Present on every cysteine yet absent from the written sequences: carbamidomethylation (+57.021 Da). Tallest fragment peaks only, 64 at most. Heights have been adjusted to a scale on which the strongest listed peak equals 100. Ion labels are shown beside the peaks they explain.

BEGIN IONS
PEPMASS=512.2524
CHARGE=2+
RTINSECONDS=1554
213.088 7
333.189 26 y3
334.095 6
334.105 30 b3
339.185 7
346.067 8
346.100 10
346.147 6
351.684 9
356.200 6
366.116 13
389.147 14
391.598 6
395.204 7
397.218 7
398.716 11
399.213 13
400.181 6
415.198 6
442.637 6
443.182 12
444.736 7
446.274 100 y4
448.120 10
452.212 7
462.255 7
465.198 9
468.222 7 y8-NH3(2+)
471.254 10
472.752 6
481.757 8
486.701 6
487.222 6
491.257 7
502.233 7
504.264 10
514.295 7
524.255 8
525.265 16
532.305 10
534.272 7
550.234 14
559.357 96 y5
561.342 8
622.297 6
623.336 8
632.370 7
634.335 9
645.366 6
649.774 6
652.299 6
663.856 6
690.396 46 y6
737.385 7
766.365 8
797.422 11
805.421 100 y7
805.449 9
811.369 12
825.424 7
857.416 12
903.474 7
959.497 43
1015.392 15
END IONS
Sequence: AM[Oxidation]DMILTGR
Confidence: 0.99
Formula: C41H74N12O14S2
Bond coverage: 5 of 8
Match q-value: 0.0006
Source protein: enoyl-CoA hydratase (CCNA_00006, A0A0H3C490)
Position in protein: 160-168
Taxon: Caulobacter vibrioides
Order not shown by the fragments: A1-M2, T7-R9

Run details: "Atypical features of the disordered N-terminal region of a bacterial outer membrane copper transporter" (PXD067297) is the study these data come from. Sampled organism(s): Caulobacter vibrioides NA1000. Experimental condition: strain: NA1000; medium: PYE. Enzymatic digestion was performed using trypsin. Mass spectrometer used: timsTOF Pro.